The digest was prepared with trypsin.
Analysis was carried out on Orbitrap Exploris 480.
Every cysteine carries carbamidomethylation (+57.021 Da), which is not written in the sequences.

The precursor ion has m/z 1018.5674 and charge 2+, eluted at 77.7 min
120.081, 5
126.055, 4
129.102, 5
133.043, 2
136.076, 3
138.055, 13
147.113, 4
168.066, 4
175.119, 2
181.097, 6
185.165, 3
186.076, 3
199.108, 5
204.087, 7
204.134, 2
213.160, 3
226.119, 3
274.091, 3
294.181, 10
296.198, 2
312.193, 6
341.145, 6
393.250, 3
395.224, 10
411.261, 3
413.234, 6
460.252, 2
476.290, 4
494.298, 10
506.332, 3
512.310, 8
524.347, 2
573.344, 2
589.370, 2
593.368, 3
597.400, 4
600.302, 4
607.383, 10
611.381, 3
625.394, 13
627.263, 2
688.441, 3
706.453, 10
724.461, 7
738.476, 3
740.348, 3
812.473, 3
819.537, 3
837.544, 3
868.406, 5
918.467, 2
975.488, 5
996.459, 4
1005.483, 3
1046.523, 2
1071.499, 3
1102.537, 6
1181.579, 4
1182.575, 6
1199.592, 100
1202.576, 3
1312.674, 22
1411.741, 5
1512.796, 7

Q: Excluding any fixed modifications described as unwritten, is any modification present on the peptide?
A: The answer is no.

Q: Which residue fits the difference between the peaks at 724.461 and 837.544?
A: Between the peaks lies a gap of 113.083, matching leucine or isoleucine (L/I), for which the residue mass is 113.084.

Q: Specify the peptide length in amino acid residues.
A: 19 residues.

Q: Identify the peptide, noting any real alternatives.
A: VLPTLTVLPPSSEELQQGK, confident

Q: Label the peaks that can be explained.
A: 129.10 (y1-H2O), 147.11 (y1), 181.10 (int(PT-H2O)), 185.17 (a2), 199.11 (int(PT)), 204.13 (y2), 213.16 (b2), 294.18 (int(LPT-H2O)), 312.19 (int(LPT)), 393.25 (b4-H2O), 411.26 (b4), 460.25 (y4), 506.33 (b5-H2O), 512.31 (int(PTLTV)), 524.35 (b5), 573.34 (y5), 597.40 (a6), 600.30 (y11^2), 607.38 (b6-H2O), 625.39 (b6), 627.26 (int(PPSSEE)), 706.45 (b7-H2O), 724.46 (b7), 819.54 (b8-H2O), 837.54 (b8), 1005.48 (y9), 1102.54 (y10), 1181.58 (y11-H2O), 1182.58 (y11-NH3), 1199.59 (y11), 1312.67 (y12), 1411.74 (y13), 1512.80 (y14)

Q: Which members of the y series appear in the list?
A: y1, y2, y4, y5, y9, y10, y11, y12, y13 and y14.

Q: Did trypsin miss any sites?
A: No missed cleavages.

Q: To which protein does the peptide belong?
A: Ig-like domain-containing protein (A0A8P4GRD4), residues 16 to 34.

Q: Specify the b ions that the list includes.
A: b2, b4, b5, b6, b7 and b8.